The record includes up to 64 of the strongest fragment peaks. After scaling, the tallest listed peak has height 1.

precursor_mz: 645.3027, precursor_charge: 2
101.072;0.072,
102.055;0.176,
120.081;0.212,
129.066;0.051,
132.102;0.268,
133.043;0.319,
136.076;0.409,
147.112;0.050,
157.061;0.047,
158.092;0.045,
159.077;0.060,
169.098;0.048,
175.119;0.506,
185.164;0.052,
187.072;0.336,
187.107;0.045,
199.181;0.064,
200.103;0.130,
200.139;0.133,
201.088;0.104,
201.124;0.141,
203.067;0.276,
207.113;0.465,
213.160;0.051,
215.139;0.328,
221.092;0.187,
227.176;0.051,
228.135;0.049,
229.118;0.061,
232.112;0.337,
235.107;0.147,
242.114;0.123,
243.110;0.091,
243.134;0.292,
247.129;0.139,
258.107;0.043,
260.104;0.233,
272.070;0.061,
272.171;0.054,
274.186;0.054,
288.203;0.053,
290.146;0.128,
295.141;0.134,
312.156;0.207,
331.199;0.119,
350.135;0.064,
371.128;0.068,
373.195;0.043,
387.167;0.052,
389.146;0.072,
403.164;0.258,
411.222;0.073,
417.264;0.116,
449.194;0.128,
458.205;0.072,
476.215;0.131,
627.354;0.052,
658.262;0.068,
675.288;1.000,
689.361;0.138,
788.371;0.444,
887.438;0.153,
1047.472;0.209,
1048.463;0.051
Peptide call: IEC[+57.0215]VLPENC[+57.0215]R (very strong)
Precursor mass error: +0.4 ppm
Bond coverage: 6 of 9
Organism: Felis catus
Observed mass: 1288.591 Da
Order not fixed by the main ion series: I1-E2, P6-E7, N8-C9
Fragment ions: 102.06 = imm E; 133.04 = imm C(cam); 158.09 = y(1)-NH3; 175.12 = y(1); 215.14 = a(2); 243.13 = b(2); 403.16 = b(3); 449.19 = y(3); 658.26 = y(5)-NH3; 675.29 = y(5); 788.37 = y(6); 887.44 = y(7); 1047.47 = y(8)

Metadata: This one is from Felis catus. Sample conditions: material: brain tissue; health: healthy. Protein digestion was performed with trypsin. Fragmentation by HCD; spectra measured on Q Exactive HF.